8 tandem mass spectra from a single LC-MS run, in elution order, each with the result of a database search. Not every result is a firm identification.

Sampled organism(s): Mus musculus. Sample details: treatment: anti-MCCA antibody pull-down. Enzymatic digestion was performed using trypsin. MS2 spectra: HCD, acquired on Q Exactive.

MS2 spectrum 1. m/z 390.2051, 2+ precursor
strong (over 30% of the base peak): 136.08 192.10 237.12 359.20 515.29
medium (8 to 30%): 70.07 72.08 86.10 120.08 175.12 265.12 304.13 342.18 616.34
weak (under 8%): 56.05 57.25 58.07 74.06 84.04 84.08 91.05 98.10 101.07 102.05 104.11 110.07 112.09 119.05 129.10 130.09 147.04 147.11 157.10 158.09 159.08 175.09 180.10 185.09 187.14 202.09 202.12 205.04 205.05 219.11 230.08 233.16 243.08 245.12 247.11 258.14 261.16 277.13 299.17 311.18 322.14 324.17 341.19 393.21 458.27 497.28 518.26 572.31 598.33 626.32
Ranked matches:
- YTGVAP[+15.9949]R 0.70
Explained peaks: y_1 +R (175.12), y_3 +AP[+15.9949] (359.20), y_4 +V (458.27), y_5 +G (515.29), y_6 +T (616.34), b_2 +YT (265.12), b_3 +G (322.14), y_1-NH3 (158.09), y_3-H2O (341.19), y_3-NH3 (342.18), y_6-H2O (598.33), b_2-H2O (247.11), b_3-H2O (304.13), a_2 (237.12), int. GV-CO (129.10), int. GV (157.10), int. TG (159.08), int. AP[+15.9949] (185.09), int. TGV (258.14), imm. P (70.07), imm. V (72.08), imm. T (74.06), imm. R-NH3 (112.09), imm. Y (136.08)

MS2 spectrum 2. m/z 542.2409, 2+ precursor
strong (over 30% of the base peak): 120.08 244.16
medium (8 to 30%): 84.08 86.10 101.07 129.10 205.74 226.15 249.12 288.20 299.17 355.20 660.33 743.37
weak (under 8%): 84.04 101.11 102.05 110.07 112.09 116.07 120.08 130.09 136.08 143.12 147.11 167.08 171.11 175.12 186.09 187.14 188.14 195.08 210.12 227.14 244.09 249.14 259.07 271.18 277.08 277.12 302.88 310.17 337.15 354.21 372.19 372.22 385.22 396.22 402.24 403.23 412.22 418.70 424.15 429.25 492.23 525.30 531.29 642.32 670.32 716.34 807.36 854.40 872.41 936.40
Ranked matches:
- FEM[+15.9949]EQN[+0.9840]LR 0.50
- FEM[+15.9949]EQ[+0.9840]NLR 0.45
The site of the modification is ambiguous.
Explained peaks for the first candidate: y_1 +R (175.12), y_2 +L (288.20), y_3 +N[+0.9840] (403.23), y_4 +Q (531.29), y_5 +E (660.33), y_6 +M[+15.9949] (807.36), y_7 +E (936.40), b_2 +FE (277.12), b_3 +M[+15.9949] (424.15), y_2-NH3 (271.18), y_3-H2O (385.22), y_5-H2O (642.32), y_6-CH4SO (743.37), y_7-CH4SO (872.41), a_2 (249.12), imm. E-H2O (84.04), imm. L/I (86.10), imm. Q (101.07), imm. E (102.05), imm. R-NH3 (112.09), imm. F (120.08)

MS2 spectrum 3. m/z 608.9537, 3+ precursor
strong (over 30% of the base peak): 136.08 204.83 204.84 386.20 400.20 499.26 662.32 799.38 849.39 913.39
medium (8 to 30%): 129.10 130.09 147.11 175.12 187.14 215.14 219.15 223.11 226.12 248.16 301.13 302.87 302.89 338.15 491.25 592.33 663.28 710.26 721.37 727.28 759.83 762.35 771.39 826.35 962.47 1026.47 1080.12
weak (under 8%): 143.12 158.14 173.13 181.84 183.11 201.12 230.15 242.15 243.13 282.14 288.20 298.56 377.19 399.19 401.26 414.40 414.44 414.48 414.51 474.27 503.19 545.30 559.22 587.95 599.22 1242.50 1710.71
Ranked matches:
- NRLDYHISVQNM[+15.9949]M[+31.9898]R 0.90
Explained peaks: y_1 +R (175.12), y_2 +M[+31.9898] (338.15), y_4 +NM[+15.9949] (599.22), y_5 +Q (727.28), y_6 +V (826.35), y_7 +S (913.39), y_8 +I (1026.47), b_4 (499.26), b_5 +Y (662.32), b_6 +H (799.38), b_6++ (400.20), y_5-NH3 (710.26), y_6-CH4SO (762.35), y_7-CH4SO (849.39), y_8-CH4SO (962.47), b_8-H2O++ (491.25), a_6 (771.39), imm. Y (136.08)

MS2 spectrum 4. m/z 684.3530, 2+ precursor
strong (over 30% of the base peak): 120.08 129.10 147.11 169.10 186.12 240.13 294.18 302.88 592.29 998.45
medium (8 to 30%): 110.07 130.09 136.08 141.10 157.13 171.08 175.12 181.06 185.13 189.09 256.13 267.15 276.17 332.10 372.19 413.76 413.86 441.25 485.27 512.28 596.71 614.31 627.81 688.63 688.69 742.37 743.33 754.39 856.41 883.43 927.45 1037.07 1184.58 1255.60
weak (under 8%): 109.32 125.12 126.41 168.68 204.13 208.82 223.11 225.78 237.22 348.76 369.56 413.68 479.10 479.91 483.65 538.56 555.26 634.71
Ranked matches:
- IAK[+57.0215]DEGANAFFK 0.75
Explained peaks: y_1 +K (147.11), y_2 +F (294.18), y_3 +F (441.25), y_4 +A (512.28), y_7 +GAN (754.39), y_8 +E (883.43), y_9 +D (998.45), y_10++ +K[+57.0215] (592.29), y_11++ +A (627.81), b_2 +IA (185.13), b_4 +K[+57.0215]D (485.27), b_5 +E (614.31), b_7 +GA (742.37), b_8 +N (856.41), b_9 +A (927.45), y_1-H2O (129.10), y_1-NH3 (130.09), y_2-H2O (276.17), a_2 (157.13), int. AK[+57.0215]D (372.19), imm. F (120.08)

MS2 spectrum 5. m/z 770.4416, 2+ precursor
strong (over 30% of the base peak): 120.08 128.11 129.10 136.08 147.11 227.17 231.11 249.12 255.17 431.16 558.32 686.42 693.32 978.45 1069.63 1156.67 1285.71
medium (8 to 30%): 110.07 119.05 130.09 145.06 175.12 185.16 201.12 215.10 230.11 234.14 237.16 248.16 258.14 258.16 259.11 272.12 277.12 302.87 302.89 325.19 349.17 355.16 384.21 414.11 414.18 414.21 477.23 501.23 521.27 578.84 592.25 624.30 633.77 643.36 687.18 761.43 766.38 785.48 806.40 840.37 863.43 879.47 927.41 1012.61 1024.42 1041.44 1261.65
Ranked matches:
- [+27.9949]-LLESGGGLVKPGGSLK 0.75
Explained peaks: y_1 +K (147.11), y_6 (558.32), y_7 +K (686.42), y_8 +V (785.48), y_11 +GGL (1012.61), y_12 +G (1069.63), y_13 +S (1156.67), y_13++ (578.84), y_14 +E (1285.71), y_14++ (643.36), b_2 +[+27.9949]-LL (255.17), b_3 +E (384.21), y_1-H2O (129.10), y_1-NH3 (130.09), b_2-H2O (237.16), b_7-H2O (624.30), a_2 (227.17), p-H2O++ (761.43), int. GSL (258.14)

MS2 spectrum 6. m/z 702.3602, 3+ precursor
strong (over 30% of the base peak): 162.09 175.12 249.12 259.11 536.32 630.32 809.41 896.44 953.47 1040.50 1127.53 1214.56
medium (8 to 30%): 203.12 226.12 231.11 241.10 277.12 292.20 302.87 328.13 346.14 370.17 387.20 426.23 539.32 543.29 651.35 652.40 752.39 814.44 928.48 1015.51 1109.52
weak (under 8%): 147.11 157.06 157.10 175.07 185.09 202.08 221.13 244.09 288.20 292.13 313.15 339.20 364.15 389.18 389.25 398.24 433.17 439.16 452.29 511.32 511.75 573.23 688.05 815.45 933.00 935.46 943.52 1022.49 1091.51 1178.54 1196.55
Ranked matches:
- SPQLLIYQM[+15.9949]SNLASGVPDR 0.50
- SPQLLLYQM[+15.9949]SNLASGVPDR 0.50
These differ only by I and L, which have the same mass.
Explained peaks for the first candidate: y_1 +R (175.12), y_3 +PD (387.20), y_5 +GV (543.29), y_6 +S (630.32), y_8 +LA (814.44), y_9 +N (928.48), y_10 +S (1015.51), b_2 +SP (185.09), b_3 +Q (313.15), b_4 +L (426.23), b_5 +L (539.32), b_6 +I (652.40), b_8 +YQ (943.52), y_3-NH3 (370.17), a_2 (157.10), a_4 (398.24), a_5 (511.32), int. PQL (339.20), int. YQM[+15.9949] (439.16), int. PQLL (452.29)

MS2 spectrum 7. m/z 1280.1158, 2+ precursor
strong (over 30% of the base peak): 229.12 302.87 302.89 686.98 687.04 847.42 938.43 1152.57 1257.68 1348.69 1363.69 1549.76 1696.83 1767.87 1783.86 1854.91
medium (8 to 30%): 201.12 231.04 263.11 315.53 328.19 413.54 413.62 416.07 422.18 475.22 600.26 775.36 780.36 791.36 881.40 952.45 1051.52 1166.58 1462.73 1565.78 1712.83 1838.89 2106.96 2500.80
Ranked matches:
- DIVM[+15.9949]TQSPSSLSVSAGEKVTMSC[+57.0215]K via the M+1 peak 0.60
Explained peaks: y_17 (1767.87), b_2 +DI (229.12), b_3 +V (328.19), b_4 +M[+15.9949] (475.22), b_7 +TQS (791.36), a_2 (201.12)

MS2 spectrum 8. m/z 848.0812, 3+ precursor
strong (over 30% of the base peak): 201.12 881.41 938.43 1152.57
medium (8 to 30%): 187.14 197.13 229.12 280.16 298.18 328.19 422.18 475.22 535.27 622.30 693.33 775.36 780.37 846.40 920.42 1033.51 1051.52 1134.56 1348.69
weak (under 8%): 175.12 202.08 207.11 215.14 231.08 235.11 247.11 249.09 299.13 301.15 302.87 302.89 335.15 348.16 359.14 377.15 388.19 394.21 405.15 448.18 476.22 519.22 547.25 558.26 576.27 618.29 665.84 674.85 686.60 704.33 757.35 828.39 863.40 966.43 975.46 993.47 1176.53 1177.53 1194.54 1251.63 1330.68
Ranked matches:
- DIVM[+15.9949]TQAAFSNPVTLGTSASISC[+57.0215]R 0.75
Explained peaks: y_1 +R (175.12), y_2 +C[+57.0215] (335.15), y_3 +S (422.18), y_4 +I (535.27), y_5 +S (622.30), y_6 +A (693.33), y_7 +S (780.37), y_8 +T (881.41), y_9 +G (938.43), y_10 +L (1051.52), y_11 +T (1152.57), y_12 +V (1251.63), y_13 +P (1348.69), y_13++ (674.85), b_2 +DI (229.12), b_3 +V (328.19), b_4 +M[+15.9949] (475.22), b_5 +T (576.27), b_6 +Q (704.33), b_7 +A (775.36), b_8 +A (846.40), b_9 +F (993.47), b_11 +SN (1194.54), y_3-NH3 (405.15), y_8-H2O (863.40), y_9-H2O (920.42), y_10-H2O (1033.51), y_11-H2O (1134.56), y_13-H2O (1330.68), y_13-H2O++ (665.84), b_5-H2O (558.26), b_7-H2O (757.35), b_8-H2O (828.39), b_9-H2O (975.46), b_11-H2O (1176.53), a_2 (201.12), int. TL-CO (187.14), int. PV (197.13), int. SN (202.08), int. FS-CO (207.11), int. TL (215.14), int. M[+15.9949]T-H2O (231.08), int. FS (235.11), int. VM[+15.9949] (247.11), int. M[+15.9949]T (249.09), int. PVT-H2O (280.16), int. PVT (298.18), int. SNP (299.13), int. TQA (301.15), int. VM[+15.9949]T (348.16), int. M[+15.9949]TQ-H2O (359.14), int. M[+15.9949]TQ (377.15), int. M[+15.9949]TQA (448.18), int. VM[+15.9949]TQ (476.22), b_11-H2O isotope (1177.53)